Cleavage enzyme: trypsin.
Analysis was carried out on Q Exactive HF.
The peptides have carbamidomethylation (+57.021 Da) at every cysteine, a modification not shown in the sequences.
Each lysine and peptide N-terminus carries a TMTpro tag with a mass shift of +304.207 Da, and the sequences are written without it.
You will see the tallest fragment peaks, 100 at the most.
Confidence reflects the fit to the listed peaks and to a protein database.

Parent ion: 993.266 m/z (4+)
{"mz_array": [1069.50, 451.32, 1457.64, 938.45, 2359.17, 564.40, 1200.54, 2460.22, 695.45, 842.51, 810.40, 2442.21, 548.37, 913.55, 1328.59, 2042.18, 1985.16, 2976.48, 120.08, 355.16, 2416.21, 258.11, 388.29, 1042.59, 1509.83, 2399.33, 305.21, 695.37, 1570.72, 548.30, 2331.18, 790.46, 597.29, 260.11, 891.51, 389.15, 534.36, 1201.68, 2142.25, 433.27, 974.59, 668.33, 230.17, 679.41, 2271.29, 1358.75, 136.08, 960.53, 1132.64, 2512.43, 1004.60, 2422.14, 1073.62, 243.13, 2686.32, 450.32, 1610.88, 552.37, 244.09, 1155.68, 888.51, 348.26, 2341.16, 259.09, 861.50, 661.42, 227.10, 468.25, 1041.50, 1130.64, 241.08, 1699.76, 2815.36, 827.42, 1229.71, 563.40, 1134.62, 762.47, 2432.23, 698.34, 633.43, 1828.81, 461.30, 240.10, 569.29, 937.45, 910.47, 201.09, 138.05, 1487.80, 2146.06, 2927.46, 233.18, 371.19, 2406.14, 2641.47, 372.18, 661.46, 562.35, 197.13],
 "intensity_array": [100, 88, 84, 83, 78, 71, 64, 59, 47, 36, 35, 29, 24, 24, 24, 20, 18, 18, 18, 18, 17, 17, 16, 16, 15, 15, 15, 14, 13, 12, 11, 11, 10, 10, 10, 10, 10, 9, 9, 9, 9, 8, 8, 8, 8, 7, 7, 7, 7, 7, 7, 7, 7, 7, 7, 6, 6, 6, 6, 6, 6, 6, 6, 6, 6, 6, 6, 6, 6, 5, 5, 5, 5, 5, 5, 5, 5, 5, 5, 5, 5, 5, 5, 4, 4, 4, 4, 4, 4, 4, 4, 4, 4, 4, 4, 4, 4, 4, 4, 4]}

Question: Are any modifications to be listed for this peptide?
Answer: No reportable modification.

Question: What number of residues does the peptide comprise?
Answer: Its length is 25 residues.

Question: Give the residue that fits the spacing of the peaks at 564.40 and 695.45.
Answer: Gap of 131.05 observed, consistent with residue mass 131.04 for methionine (M).

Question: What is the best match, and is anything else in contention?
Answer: QDFDQMMQEIEEVKTPEQLEAFMLK
Est. probability: 0.99

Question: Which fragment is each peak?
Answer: 451.32 y1, 564.40 y2, 695.45 y3, 842.51 y4, 913.55 y5, 1042.59 y6, 1155.68 y7, 1509.83 y10, 1610.88 y11, 2142.25 y13, 2271.29 y14, 433.27 b1, 548.30 b2, 695.37 b3, 810.40 b4, 938.45 b5, 1069.50 b6, 1200.54 b7, 1328.59 b8, 1457.64 b9, 1570.72 b10, 1699.76 b11, 1828.81 b12, 2815.36 b18, 910.47 a5, 1041.50 a6, 201.09 internal EA, 227.10 internal PE, 240.10 internal QE-H2O, 241.08 internal EE-H2O, 243.13 internal EI, 244.09 internal DQ, 258.11 internal QE, 259.09 internal EE, 260.11 internal QM, 355.16 internal PEQ, 371.19 internal QEI, 372.18 internal EIE, 389.15 internal MQE, 468.25 internal PEQL, 534.36 internal KT, 597.29 internal PEQLE, 633.43 internal VKT, 661.42 internal EVK, 668.33 internal PEQLEA, 762.47 internal EVKT, 790.46 internal EEVK, 120.08 imm F, 305.21 intact tag

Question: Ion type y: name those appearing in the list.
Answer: y1, y2, y3, y4, y5, y6, y7, y10, y11, y13 and y14.

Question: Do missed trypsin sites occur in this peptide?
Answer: Yes; the enzyme missed 1, after K14.

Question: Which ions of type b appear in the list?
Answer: b1, b2, b3, b4, b5, b6, b7, b8, b9, b10, b11, b12 and b18.